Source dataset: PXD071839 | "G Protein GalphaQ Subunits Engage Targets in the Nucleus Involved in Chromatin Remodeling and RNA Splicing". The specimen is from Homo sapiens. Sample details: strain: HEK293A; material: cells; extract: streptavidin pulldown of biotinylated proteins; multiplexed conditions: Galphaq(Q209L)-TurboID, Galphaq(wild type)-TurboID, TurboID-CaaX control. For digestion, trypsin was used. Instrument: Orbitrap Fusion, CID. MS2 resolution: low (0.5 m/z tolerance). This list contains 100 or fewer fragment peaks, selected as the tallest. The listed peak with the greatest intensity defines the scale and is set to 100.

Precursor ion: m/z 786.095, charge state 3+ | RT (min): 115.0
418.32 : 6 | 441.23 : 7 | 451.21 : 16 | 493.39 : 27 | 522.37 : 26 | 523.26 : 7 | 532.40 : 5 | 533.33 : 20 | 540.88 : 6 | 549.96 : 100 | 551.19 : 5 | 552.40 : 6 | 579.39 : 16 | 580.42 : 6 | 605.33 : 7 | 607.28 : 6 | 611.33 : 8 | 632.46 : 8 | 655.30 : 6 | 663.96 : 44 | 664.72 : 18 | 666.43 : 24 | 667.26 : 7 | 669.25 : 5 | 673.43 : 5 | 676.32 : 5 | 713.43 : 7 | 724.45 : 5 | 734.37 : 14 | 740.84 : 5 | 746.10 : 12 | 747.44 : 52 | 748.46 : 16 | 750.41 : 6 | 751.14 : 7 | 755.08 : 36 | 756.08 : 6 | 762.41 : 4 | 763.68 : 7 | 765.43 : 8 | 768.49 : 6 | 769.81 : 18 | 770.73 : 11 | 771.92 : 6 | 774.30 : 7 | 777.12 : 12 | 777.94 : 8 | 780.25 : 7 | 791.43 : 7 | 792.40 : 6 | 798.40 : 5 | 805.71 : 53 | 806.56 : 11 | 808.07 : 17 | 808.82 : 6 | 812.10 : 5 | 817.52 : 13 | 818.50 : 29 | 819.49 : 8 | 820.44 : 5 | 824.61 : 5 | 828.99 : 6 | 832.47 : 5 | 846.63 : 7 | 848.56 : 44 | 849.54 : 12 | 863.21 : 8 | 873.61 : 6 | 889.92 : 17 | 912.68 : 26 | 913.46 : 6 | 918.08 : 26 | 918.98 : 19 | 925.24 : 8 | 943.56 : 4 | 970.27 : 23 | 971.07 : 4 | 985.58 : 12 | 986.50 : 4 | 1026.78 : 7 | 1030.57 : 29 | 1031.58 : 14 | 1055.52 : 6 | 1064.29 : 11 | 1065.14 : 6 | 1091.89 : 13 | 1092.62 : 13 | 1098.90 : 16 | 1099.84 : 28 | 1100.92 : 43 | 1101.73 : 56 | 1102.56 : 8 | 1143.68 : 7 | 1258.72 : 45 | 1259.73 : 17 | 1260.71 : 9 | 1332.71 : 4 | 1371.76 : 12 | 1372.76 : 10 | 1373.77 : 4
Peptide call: (tmtpro)-IDVDAPDIDIHGPD(cam)AK(tmtpro)
How sure: 0.35
Lower-ranked matches: (tmtpro)-IDVDAPDIDIH(cam)GPDAK(tmtpro) (confidence 0.35)
Marked peaks for the leading candidate:
b_1: 418.32
y_1: 451.21
y_6^2+: 493.39
y_2: 522.37
y_2 isotope: 523.26
b_2: 533.33
y_7^2+: 549.96
b_3: 632.46
y_9^2+: 663.96
b_11-H2O^2+: 746.10
b_4: 747.44
b_4 isotope: 748.46
b_11^2+: 755.08
y_11^2+: 769.81
y_4: 791.43
y_12^2+: 805.71
b_5: 818.50
b_5 isotope: 819.49
y_5: 848.56
y_5 isotope: 849.54
y_14^2+: 912.68
b_14^2+: 918.08
y_15^2+: 970.27
y_6: 985.58
y_6 isotope: 986.50
b_7: 1030.57
b_7 isotope: 1031.58
b_8: 1143.68
b_9: 1258.72
b_9 isotope: 1259.73
b_10: 1371.76
b_10 isotope: 1372.76